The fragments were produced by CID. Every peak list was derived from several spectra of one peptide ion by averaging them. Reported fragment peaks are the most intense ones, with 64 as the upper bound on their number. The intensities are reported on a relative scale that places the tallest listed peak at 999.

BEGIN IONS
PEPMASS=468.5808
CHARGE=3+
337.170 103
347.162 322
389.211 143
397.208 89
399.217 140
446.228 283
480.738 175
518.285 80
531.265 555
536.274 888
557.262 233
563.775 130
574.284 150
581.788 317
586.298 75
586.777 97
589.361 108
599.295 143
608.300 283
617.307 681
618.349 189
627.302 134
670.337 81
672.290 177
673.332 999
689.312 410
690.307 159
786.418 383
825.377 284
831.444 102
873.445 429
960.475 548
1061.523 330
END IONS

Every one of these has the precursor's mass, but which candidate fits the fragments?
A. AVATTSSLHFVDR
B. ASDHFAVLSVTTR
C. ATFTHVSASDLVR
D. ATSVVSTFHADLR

Option: A; peptide: AVATTSSLHFVDR. Counting the matched b and y ions gives 12 for A, 0 for B, 0 for C and 0 for D.

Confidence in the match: 99%
Matched peaks: y5 = 673.332, y4 = 536.274, y11++ = 617.307, b6 = 531.265, y8 = 960.475, y7 = 873.445, y6 = 786.418, y9 = 1061.523, y10++ = 581.788, y11-H2O++ = 608.300, y8++ = 480.738, y3 = 389.211, y5++ = 337.170